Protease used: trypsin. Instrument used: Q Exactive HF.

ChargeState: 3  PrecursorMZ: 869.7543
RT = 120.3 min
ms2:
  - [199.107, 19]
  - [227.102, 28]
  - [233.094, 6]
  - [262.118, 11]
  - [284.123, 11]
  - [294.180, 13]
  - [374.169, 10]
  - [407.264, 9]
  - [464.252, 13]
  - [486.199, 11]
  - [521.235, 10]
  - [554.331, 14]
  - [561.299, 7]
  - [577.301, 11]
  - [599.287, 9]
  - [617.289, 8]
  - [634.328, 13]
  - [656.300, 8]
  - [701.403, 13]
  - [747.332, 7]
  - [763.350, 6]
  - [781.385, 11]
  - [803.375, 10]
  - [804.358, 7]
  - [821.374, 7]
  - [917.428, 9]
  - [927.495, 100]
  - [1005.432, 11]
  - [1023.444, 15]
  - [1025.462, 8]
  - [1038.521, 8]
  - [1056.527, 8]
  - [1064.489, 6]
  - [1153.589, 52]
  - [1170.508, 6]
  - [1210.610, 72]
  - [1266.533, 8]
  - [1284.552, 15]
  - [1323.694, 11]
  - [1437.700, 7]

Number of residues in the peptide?
22 amino acid residues.

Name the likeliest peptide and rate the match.
EMKDLGFSDFNLGPEPEFFLFK - almost certain, 99%

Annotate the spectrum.
294.180 [y2 +FK], 407.264 [y3 +L], 554.331 [y4 +F], 701.403 [y5 +F], 927.495 [y7 +PE], 464.252 [y7^2], 1056.527 [y8 +E], 1153.589 [y9 +P], 577.301 [y9^2], 1210.610 [y10 +G], 1323.694 [y11 +L], 617.289 [b5], 1023.444 [b9], 1170.508 [b10 +F], 1284.552 [b11 +N], 1038.521 [y8-H2O], 486.199 [b4-H2O], 599.287 [b5-H2O], 656.300 [b6-H2O], 803.375 [b7-H2O], 804.358 [b7-NH3], 1005.432 [b9-H2O], 1266.533 [b11-H2O], 233.094 [a2], 199.107 [internal PE-CO], 227.102 [internal PE], 262.118 [internal FN], 284.123 [internal GPE], 374.169 [internal PEF], 521.235 [internal PEFF], 747.332 [internal PEPEFF], 781.385 [internal PEFFLF]

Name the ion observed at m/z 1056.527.
Ion: y8. m/z: 1056.527. Corresponds to the last 8 residues (EPEFFLFK), charge 1+.

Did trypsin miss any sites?
No cut occurred after K3, so the count is 1.

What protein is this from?
Glutamine synthetase (BATR1942_06540, A0ABM5LWZ5), residues 118 to 139.

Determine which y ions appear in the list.
y2, y3, y4, y5, y7, y8, y9, y10 and y11.